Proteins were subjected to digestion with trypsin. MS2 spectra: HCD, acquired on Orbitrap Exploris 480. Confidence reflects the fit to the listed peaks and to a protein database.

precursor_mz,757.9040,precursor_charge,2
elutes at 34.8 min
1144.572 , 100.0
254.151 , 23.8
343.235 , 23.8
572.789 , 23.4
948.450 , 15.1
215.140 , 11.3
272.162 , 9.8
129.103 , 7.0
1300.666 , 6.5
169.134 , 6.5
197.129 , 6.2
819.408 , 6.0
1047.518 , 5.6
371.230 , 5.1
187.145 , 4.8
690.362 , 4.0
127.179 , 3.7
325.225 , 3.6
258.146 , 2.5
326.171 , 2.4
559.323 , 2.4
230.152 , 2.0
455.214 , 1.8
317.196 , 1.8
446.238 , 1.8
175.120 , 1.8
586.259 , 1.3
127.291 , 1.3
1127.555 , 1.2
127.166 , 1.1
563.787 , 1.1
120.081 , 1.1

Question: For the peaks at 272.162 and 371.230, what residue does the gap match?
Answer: The separation is 99.068, consistent with valine (V) at residue mass 99.068.

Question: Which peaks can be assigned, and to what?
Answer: y1 = 175.120; y3 = 317.196; y4 = 446.238; y5 = 559.323; y6 = 690.362; y7 = 819.408; y8 = 948.450; y9 = 1047.518; y10 = 1144.572; y10(2+) = 572.789; y12 = 1300.666; b2 = 215.140; b3 = 272.162; b4 = 371.230; y10-NH3 = 1127.555; y10-H2O(2+) = 563.787; b2-H2O = 197.129; b3-H2O = 254.151; a2 = 187.145; a4 = 343.235; internal-TGV = 258.146; internal-PVE = 326.171; internal-PVEE = 455.214; internal-PVEEM = 586.259

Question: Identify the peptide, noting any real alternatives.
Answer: LTGVPVEEMLEAAR, 0.99

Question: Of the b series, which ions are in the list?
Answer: b2, b3 and b4.